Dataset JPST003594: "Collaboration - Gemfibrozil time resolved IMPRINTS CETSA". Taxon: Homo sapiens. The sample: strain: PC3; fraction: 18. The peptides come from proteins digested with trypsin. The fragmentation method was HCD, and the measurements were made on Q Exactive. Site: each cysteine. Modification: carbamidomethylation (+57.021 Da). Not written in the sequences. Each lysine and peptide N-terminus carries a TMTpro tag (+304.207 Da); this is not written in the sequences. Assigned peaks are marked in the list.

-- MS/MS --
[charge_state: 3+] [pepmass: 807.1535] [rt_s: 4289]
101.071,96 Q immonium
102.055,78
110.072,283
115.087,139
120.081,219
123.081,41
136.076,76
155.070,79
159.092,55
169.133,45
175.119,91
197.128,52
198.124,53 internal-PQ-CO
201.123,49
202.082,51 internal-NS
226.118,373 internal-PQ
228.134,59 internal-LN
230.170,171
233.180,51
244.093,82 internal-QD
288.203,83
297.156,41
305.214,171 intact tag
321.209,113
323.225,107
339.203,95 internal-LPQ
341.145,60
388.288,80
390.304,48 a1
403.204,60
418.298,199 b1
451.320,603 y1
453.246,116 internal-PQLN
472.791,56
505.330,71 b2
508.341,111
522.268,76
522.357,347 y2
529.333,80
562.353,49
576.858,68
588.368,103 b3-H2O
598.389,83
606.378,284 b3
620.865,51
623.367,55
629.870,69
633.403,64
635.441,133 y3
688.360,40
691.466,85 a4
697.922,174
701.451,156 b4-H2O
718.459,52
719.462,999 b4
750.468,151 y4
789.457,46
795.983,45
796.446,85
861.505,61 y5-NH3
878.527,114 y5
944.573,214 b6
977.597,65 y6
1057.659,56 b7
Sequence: ISTLPQLNSALVQDLAK
Match confidence: very strong, 99%
Close rivals: nothing close
PTMs: only the fixed ones
Calculated monoisotopic mass: 2418.4343 Da
Intensity explained: 60%
Cleavages seen: 12 of 16
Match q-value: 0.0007
Protein's organism: Homo sapiens
Neutral mass: 2418.439 Da